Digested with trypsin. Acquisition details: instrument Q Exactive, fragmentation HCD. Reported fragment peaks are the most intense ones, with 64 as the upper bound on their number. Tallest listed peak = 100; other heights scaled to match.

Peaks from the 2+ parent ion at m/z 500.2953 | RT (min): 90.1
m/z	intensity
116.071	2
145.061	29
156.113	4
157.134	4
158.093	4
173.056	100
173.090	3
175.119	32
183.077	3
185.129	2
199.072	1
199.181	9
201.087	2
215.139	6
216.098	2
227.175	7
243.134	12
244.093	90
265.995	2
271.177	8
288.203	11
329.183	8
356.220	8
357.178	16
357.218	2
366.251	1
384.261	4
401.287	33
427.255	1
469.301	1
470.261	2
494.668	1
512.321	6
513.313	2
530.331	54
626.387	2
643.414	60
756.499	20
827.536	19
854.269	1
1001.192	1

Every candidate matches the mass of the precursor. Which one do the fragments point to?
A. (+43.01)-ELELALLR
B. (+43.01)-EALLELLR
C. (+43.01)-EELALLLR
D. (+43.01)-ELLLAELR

Best fit: B

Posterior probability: 90%
Assignments: 145.061 a1, 157.134 AL-CO internal, 158.093 y1-NH3, 173.056 b1, 175.119 y1, 185.129 AL internal, 199.181 LL-CO internal, 215.139 LE-CO internal, 216.098 a2, 227.175 LL internal, 243.134 LE internal, 244.093 b2, 271.177 y2-NH3, 288.203 y2, 329.183 a3, 356.220 LLE internal, 357.178 b3, 384.261 y3-NH3, 401.287 y3, 427.255 ALLE internal, 469.301 LLEL internal, 470.261 b4, 512.321 y4-H2O, 530.331 y4, 626.387 y5-NH3, 643.414 y5, 756.499 y6, 827.536 y7